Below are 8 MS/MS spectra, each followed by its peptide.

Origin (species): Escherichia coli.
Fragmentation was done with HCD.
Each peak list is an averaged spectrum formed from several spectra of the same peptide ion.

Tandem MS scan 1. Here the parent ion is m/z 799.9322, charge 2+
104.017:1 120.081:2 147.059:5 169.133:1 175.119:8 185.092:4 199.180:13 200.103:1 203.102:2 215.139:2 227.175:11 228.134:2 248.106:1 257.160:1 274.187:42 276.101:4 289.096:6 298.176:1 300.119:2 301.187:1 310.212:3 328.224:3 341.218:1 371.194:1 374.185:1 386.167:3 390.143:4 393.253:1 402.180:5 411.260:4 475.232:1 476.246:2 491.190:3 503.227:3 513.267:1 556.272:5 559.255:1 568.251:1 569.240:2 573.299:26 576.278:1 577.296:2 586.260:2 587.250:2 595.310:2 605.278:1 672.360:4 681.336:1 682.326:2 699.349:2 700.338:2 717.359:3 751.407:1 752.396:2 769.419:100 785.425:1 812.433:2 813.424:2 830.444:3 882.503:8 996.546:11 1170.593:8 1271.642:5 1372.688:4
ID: LLTTC(pam)NIPVPSDVR (99%)
Share of listed intensity explained: 89%; From protein: Phosphoglycerate kinase (pgk, P0A799)
Fragment matches:
y1 175.119
int PS 185.092
a2 199.180
int TT 203.102
int LT 215.139
b2 227.175
int NI 228.134
int TC(pam)-28 248.106
y2-17 257.160
y2 274.187
int TC(pam) 276.101
int C(pam)N 289.096
int PSD 300.119
b3-18 310.212
b3 328.224
int TC(pam)N 390.143
int C(pam)NI 402.180
b4-18 411.260
y4 476.246
int TTC(pam)N 491.190
int TC(pam)NI 503.227
y5-17 556.272
y5 573.299
int PVPSDV 595.310
y6 672.360
b6-18 699.349
b6-17 700.338
b6 717.359
y7-18 751.407
y7-17 752.396
y7 769.419
b7-18 812.433
b7-17 813.424
b7 830.444
y8 882.503
y9 996.546
y10 1170.593
y11 1271.642
y12 1372.688

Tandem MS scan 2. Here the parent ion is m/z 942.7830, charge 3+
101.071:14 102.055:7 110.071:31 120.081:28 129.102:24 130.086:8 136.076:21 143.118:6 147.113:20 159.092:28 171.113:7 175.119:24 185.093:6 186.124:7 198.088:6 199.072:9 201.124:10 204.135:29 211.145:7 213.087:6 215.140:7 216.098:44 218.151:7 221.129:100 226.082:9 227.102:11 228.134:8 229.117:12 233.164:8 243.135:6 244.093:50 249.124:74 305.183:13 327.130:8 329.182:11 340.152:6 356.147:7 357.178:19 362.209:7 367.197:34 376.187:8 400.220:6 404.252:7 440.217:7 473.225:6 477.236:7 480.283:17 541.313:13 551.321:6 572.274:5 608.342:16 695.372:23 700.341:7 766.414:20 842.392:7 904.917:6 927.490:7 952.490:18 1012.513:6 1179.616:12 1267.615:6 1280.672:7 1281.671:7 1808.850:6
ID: NELSQYGILPEEWGGESQFVHVSAK with a sodium ion in place of a proton (+21.982 Da); the site is not settled (90%)
From protein: Translation initiation factor IF-2 (infB, P0A705)
Fragment matches:
immonium Q 101.071
immonium E 102.055
immonium H 110.071
immonium F 120.081
y1-18 129.102
y1-17 130.086
immonium Y 136.076
y1 147.113
immonium W 159.092
y2-17 201.124
a2 216.098
y2 218.151
b2-18 226.082
b2 244.093
y3 305.183
a3 329.182
b3-17 340.152
int PEE 356.147
b3 357.178
y4 404.252
y5 541.313
b5 572.274
y16(2+) 904.917
y12 1267.615

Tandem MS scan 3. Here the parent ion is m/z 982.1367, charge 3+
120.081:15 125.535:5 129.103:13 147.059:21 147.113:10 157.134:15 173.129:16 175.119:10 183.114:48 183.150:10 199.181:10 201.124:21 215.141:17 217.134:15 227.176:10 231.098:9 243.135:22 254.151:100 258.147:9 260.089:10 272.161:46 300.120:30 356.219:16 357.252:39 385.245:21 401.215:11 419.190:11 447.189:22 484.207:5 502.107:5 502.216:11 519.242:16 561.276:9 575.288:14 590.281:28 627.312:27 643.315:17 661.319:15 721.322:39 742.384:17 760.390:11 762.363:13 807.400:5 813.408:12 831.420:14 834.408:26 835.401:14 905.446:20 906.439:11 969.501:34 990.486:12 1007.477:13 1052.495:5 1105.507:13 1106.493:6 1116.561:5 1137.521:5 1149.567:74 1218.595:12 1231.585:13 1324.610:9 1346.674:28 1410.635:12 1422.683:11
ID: VTAIPSDFITVASTE(ox)SC(cam)PFAIMANEEK (90%)
Share of listed intensity explained: 60%; From protein: GMP synthase [glutamine-hydrolyzing] (guaA, P04079)
Fragment matches:
immonium F 120.081
y1-18 129.103
y1 147.113
a2 173.129
b2-18 183.114
b2 201.124
int IT 215.141
b3-18 254.151
y2-18 258.147
b3 272.161
int PSD 300.120
a4 357.252
b4 385.245
int PSDF 447.189
y4-17 502.216
y4 519.242
y10(2+) 575.288
y5 590.281
int PSDFIT 661.319
y6 721.322
b8-18 813.408
b8 831.420
y7 834.408
y7+i 835.401
y8 905.446
y8+i 906.439
y10 1149.567

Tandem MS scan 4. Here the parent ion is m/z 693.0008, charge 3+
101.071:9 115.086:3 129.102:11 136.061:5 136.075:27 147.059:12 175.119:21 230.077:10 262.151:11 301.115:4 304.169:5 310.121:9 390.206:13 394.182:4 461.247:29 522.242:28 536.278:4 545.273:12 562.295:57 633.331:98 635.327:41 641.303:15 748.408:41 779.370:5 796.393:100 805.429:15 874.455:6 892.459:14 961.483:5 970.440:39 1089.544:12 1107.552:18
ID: AANHQIIGSSQM(carb)YATAQSR (99%)
Share of listed intensity explained: 91%; From protein: UPF0339 protein YegP (yegP, P76402)
Fragment matches:
immonium Q 101.071
a2 115.086
immonium Y 136.075
y1 175.119
y2 262.151
y3 390.206
b4 394.182
y4 461.247
b5 522.242
y5-17 545.273
y5 562.295
y6 633.331
b6 635.327
b12(2+) 641.303
b7 748.408
y7-17 779.370
y7 796.393
b8 805.429
b9-18 874.455
b9 892.459
b10-18 961.483
y8 970.440
b11-18 1089.544
b11 1107.552

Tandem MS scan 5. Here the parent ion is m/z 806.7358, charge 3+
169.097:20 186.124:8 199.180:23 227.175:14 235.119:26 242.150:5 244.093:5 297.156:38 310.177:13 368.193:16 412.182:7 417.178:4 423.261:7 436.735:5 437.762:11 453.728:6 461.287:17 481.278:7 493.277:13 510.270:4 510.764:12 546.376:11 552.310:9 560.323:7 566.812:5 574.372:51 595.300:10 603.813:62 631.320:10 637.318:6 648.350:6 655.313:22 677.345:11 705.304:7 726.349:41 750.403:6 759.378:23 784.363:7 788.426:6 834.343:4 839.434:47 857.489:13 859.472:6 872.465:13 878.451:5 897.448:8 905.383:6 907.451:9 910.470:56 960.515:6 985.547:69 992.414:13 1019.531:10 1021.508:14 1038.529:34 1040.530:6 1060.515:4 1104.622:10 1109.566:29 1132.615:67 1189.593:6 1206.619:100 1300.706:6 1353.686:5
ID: LLPHIPADQFPAQALAC(ph)ELYK (99%)
Share of listed intensity explained: 37%; From protein: Tryptophanase (tnaA, P0A853)
Fragment matches:
a2 199.180
b2 227.175
int PAQ 297.156
y2 310.177
int PAQA 368.193
int PADQ 412.182
y3 423.261
b4 461.287
int PAQAL 481.278
b9(2+) 493.277
a5 546.376
int PAQALA 552.310
b10(2+) 566.812
b5 574.372
int PHIPAD 631.320
b14(2+) 750.403
b8 857.489
b9 985.547
a10 1104.622
b10 1132.615
b12 1300.706

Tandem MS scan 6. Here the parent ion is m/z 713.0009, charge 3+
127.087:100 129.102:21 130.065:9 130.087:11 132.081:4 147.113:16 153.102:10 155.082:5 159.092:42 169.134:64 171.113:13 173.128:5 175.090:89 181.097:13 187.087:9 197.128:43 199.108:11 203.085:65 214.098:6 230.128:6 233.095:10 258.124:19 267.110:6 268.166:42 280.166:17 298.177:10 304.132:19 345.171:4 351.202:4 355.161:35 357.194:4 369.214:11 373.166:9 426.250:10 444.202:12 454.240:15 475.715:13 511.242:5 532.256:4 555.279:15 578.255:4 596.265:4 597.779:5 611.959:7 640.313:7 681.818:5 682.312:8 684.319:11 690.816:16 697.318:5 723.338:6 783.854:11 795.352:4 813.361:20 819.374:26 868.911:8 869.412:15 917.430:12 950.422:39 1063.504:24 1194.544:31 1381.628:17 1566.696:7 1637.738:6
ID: AMTPVAWWMLHEETVY(no2)K (99%)
Share of listed intensity explained: 80%; From protein: Acid stress chaperone HdeB (hdeB, P0AET2)
Fragment matches:
y1-18 129.102
y1-17 130.087
y1 147.113
immonium W 159.092
int PV-28 169.134
int VA 171.113
a2 175.090
int TP-18 181.097
int PV 197.128
int TP 199.108
b2 203.085
int AW-28 230.128
int MT 233.095
int AW 258.124
int HE 267.110
int PVA 268.166
int TPV-18 280.166
int TPV 298.177
b3 304.132
int WW-28 345.171
y2 355.161
int VAW 357.194
int TPVA 369.214
int WW 373.166
int AWW 444.202
int PVAW 454.240
y7(2+) 475.715
y8(2+) 532.256
y4 555.279
y9(2+) 597.779
y14(3+) 611.959
y5 684.319
y10(2+) 690.816
y11(2+) 783.854
y6-18 795.352
y6 813.361
y12(2+) 819.374
y13(2+) 868.911
y13(2+)+i 869.412
y14(2+) 917.430
y7 950.422
y8 1063.504
y9 1194.544
y11 1566.696
y12 1637.738

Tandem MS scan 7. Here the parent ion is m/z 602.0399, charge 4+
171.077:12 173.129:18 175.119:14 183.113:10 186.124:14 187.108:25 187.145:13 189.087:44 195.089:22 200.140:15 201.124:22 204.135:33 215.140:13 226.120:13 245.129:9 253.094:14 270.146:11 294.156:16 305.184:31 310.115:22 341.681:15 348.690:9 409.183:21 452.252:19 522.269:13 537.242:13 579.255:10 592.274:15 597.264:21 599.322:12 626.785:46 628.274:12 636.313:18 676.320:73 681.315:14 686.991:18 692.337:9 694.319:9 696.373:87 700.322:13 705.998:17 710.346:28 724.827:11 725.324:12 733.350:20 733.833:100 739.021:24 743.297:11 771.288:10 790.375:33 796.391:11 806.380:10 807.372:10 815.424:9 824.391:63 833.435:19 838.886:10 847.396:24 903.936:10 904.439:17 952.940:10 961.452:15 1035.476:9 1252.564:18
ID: STVGHDLNLDVCSKCHPFFTGK (90%)
Share of listed intensity explained: 42%; From protein: Large ribosomal subunit protein bL31 (rpmE, P0A7M9)
Fragment matches:
b2-18 171.077
y2-18 186.124
y2-17 187.108
b2 189.087
y2 204.135
b3-18 270.146
int VGH 294.156
y3 305.184
int GHD 310.115
y6(2+) 348.690
int VGHD 409.183
y4 452.252
b6-18 579.255
b6 597.264
y5 599.322
b7-18 692.337
y6 696.373
b7 710.346
a8 796.391
b8-18 806.380
b8-17 807.372
y7-18 815.424
b8 824.391
y7 833.435
b10-17 1035.476

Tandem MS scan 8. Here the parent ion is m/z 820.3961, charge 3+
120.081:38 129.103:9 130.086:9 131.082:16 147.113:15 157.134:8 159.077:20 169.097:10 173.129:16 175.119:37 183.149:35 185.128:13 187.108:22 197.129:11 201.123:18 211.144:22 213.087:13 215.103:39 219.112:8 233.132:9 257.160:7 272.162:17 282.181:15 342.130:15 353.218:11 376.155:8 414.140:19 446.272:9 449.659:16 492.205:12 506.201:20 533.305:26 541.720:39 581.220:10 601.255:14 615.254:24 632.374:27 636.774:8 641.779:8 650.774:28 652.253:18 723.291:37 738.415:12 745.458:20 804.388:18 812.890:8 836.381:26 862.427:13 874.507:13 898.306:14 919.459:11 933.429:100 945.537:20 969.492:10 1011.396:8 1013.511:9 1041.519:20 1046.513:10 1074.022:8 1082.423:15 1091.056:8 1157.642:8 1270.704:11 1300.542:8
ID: VDVGSTLVESAGETMAEIVSAVTR plus a potassium ion in place of a proton (+37.956 Da), site not determined (90%)
From protein: Methyl-accepting chemotaxis protein I (tsr, P02942)
Fragment matches:
y1 175.119
a2 187.108
b2 215.103
int AVT 272.162
y4 446.272
y5 533.305
y6 632.374
y7 745.458
y8 874.507
y9 945.537
b10-18 969.492